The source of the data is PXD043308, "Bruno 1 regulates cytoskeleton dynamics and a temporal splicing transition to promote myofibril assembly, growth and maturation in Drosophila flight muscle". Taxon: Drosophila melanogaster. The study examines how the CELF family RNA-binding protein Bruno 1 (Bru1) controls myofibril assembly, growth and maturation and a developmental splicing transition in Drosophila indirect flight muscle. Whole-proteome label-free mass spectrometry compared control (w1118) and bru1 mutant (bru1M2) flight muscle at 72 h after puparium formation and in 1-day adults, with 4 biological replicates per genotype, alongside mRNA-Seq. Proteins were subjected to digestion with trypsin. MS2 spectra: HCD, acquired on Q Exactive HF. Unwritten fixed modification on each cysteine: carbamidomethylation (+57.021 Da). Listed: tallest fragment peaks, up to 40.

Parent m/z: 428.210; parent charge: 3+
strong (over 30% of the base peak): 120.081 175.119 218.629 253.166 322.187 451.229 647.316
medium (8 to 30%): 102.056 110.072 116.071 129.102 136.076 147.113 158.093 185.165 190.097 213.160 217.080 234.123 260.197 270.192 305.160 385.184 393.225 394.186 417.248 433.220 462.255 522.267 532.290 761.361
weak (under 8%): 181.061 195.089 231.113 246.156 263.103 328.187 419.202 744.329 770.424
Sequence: LRFDDNAEFR
How sure: 0.99
Elemental formula: C56H83N17O18; Explained intensity: 67%; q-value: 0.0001; Organism: Drosophila melanogaster; Observed mass: 1281.608 Da
Matched peaks:
m/z 102.06: imm(E)
m/z 120.08: imm(F)
m/z 158.09: y1-NH3+
m/z 175.12: y1+
m/z 253.17: b2-NH3+
m/z 263.10: internal FD
m/z 270.19: b2+
m/z 305.16: y2-NH3+
m/z 322.19: y2+
m/z 419.20: internal RFD
m/z 433.22: y3-H2O+
m/z 451.23: y3+
m/z 522.27: y4+
m/z 532.29: b4+
m/z 647.32: b5+
m/z 744.33: b6-NH3+
m/z 761.36: b6+